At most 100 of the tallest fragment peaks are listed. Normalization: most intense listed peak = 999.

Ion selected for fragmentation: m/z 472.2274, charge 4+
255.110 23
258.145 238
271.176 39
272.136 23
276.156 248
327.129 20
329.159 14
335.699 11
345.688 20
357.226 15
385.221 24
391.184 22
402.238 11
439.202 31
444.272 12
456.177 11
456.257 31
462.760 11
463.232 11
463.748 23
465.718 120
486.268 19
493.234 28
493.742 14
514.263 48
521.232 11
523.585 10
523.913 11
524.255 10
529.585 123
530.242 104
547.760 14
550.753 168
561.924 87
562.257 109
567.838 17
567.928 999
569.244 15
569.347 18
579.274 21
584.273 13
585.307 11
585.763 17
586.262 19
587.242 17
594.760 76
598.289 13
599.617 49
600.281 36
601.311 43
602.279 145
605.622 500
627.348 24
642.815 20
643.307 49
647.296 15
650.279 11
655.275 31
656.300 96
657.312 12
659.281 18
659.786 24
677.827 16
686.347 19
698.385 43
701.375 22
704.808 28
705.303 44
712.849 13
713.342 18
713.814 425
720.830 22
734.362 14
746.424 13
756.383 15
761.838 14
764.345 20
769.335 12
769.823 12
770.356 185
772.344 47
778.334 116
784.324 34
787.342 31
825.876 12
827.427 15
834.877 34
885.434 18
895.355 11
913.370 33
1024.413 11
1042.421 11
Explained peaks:
y2-H2O 258.145
int(DR) 272.136
y2 276.156
int(DPN) 327.129
int(GRD) 329.159
int(LDR) 385.221
y3 391.184
int(PNDE) 456.177
b4 456.257
y8 2+ 465.718
int(DRLE) 514.263
y9-H2O 2+ 521.232
y13 3+ 529.585
y9 2+ 530.242
y14 3+ 567.928
y5-H2O 584.273
y10 2+ 594.760
y5 602.279
y15 3+ 605.622
b11 2+ 642.815
y11-H2O 2+ 650.279
y11 2+ 659.281
y11 2+ isotope 659.786
b6 698.385
b7 827.427
First choice: ALDRLEEEGRDPNDEK
Confidence: very strong
Calculated mass: 1884.8813 Da
Mass error: -0.5 ppm
Intensity explained: 54%
Backbone bonds with an ion: 11 of 15
Source protein: Long-chain-fatty-acid CoA ligase (MXAN_1528, Q1DC43)
Neutral mass: 1884.880 Da

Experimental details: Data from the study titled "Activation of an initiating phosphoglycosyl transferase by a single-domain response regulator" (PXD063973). Organism of origin: Myxococcus xanthus DK 1622. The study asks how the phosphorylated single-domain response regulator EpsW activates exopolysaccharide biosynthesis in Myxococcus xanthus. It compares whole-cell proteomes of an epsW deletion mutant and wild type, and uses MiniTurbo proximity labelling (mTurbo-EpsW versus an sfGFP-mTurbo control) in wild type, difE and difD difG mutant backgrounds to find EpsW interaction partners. Experimental condition: strain: DK1622 background; material: cells. Proteins were cut into peptides with trypsin. The instrument was Orbitrap Exploris 480, and the fragmentation method was HCD.